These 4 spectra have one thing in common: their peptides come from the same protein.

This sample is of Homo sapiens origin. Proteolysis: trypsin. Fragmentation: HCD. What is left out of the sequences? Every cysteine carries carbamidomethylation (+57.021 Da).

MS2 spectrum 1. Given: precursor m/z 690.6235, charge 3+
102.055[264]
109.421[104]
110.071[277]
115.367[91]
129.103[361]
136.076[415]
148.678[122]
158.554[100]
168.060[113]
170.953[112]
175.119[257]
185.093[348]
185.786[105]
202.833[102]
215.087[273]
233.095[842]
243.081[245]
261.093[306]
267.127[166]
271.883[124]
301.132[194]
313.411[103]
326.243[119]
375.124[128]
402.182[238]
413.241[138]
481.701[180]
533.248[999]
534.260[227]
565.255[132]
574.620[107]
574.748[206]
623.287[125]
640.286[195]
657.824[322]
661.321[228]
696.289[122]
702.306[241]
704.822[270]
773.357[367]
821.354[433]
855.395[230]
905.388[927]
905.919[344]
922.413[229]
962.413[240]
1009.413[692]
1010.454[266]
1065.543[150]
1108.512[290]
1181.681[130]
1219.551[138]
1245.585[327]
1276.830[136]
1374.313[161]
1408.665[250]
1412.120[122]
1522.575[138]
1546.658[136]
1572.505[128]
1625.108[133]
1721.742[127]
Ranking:
* [+42.0106]-SMTYHYHVSTCQPTCR (99%)
Labelled peaks:
* 533.248 = y(4)+
* 905.388 = y(14)++
* 233.095 = a(2)+
* 1009.413 = y(8)+
* 821.354 = y(6)+
* 136.076 = imm. Y
* 773.357 = y(12)++
* 261.093 = b(2)+
* 1108.512 = y(9)+
* 110.071 = imm. H
* 704.822 = y(11)++
* 102.055 = a(1)+
* 175.119 = y(1)+
* 243.081 = b(2)-H2O+
* 962.413 = y(15)-NH3++
* 402.182 = int. TYH
* 661.321 = y(5)+
* 574.748 = b(9)++
* 301.132 = int. YH
* 481.701 = b(7)++
* 267.127 = y(4)++
* 623.287 = y(10)++
* 696.289 = b(11)-H2O++

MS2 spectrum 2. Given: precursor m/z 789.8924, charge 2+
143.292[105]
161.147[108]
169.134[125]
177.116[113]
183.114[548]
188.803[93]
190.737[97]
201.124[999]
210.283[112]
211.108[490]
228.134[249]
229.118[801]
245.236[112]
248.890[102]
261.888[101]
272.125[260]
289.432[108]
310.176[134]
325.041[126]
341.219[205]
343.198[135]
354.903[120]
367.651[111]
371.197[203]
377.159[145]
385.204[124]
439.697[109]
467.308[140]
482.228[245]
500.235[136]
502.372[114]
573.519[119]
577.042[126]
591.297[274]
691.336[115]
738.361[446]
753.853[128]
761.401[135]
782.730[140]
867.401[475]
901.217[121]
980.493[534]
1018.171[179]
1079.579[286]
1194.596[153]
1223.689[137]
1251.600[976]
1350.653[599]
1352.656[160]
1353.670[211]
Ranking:
* [+42.0106]-SVVGDVLEFGNSWK (99%)
Labelled peaks:
* 201.124 = a(2)+
* 1251.600 = y(11)+
* 229.118 = b(2)+
* 1350.653 = y(12)+
* 980.493 = y(8)+
* 211.108 = b(2)-H2O+
* 867.401 = y(7)+
* 738.361 = y(6)+
* 591.297 = y(5)+
* 272.125 = int. VGD
* 482.228 = b(5)-H2O+
* 1194.596 = y(10)+
* 500.235 = b(5)+
* 310.176 = b(3)-H2O+
* 385.204 = b(4)+

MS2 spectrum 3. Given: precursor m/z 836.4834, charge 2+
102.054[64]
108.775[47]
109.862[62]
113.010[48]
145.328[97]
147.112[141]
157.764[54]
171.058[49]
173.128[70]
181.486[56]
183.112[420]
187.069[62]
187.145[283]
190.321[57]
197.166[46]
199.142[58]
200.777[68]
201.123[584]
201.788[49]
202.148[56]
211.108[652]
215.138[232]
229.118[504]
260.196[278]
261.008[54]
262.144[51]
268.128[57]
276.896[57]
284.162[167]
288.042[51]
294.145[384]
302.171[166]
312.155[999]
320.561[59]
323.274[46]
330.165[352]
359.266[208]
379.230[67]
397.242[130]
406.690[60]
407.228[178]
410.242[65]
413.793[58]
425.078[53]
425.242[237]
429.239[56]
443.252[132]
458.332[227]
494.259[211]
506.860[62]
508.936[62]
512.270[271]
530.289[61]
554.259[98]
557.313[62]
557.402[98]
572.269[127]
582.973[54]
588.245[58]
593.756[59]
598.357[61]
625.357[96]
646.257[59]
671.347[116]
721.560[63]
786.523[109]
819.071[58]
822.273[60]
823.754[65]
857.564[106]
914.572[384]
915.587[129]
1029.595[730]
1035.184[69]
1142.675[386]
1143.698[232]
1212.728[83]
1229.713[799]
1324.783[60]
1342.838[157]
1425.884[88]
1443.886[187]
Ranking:
* [+42.0106]-SVTLSLDGAQTVVVIK (99%)
Labelled peaks:
* 312.155 = b(3)-H2O+
* 1229.713 = y(12)+
* 1029.595 = y(10)+
* 211.108 = b(2)-H2O+
* 201.123 = a(2)+
* 229.118 = b(2)+
* 1142.675 = y(11)+
* 914.572 = y(9)+
* 330.165 = b(3)+
* 187.145 = int. TL-CO
* 260.196 = y(2)+
* 512.270 = b(5)-H2O+
* 425.242 = b(4)-H2O+
* 215.138 = int. TL
* 458.332 = y(4)+
* 359.266 = y(3)+
* 302.171 = a(3)+
* 147.112 = y(1)+
* 443.252 = b(4)+
* 786.523 = y(7)+
* 557.402 = y(5)+
* 625.357 = b(6)-H2O+
* 102.054 = a(1)+
* 530.289 = b(5)+
* 1324.783 = y(13)-H2O+
* 199.142 = int. VV

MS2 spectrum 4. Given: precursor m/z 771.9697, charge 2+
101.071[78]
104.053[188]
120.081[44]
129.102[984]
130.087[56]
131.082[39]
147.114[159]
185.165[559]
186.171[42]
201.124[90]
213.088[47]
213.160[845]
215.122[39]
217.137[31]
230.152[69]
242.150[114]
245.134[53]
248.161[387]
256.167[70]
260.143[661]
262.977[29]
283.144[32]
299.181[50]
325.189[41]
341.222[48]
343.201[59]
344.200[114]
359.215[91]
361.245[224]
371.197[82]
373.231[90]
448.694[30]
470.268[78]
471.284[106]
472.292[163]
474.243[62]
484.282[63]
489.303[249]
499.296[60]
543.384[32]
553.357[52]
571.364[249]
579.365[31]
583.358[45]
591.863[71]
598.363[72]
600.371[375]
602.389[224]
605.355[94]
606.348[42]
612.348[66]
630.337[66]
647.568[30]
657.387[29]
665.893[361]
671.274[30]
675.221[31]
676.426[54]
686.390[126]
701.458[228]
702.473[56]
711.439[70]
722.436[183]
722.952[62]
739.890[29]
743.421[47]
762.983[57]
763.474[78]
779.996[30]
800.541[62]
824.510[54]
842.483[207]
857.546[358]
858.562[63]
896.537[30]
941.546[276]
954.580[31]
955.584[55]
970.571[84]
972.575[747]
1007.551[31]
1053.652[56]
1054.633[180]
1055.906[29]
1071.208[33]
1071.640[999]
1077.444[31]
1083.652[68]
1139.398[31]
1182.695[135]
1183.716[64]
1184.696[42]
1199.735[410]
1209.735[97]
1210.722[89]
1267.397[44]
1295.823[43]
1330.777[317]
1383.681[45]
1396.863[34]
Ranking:
* VLMKVDGVVIQLTK (99%)
Labelled peaks:
* 1071.640 = y(10)+
* 129.102 = y(1)-H2O+
* 213.160 = b(2)+
* 972.575 = y(9)+
* 260.143 = int. MK
* 185.165 = a(2)+
* 1199.735 = y(11)+
* 248.161 = y(2)+
* 600.371 = y(11)++
* 665.893 = y(12)++
* 857.546 = y(8)+
* 1330.777 = y(12)+
* 941.546 = b(9)+
* 489.303 = y(4)+
* 571.364 = b(5)+
* 701.458 = y(6)+
* 361.245 = y(3)+
* 602.389 = y(5)+
* 842.483 = b(8)+
* 104.053 = imm. M
* 722.436 = y(13)++
* 1054.633 = b(10)+
* 472.292 = b(4)+
* 147.114 = y(1)+
* 1182.695 = b(11)+
* 686.390 = b(6)+
* 344.200 = b(3)+
* 242.150 = int. IQ
* 471.284 = b(9)++
* 101.071 = imm. Q
* 591.863 = y(11)-NH3++
* 256.167 = int. GVV
* 230.152 = y(2)-H2O+
* 343.201 = int. KVD
* 130.087 = y(1)-NH3+
* 245.134 = int. LM
* 553.357 = b(5)-H2O+
* 341.222 = int. VIQ
* 743.421 = b(7)+
* 217.137 = int. LM-CO

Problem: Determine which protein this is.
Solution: Mucin-5AC (MUC5AC, P98088).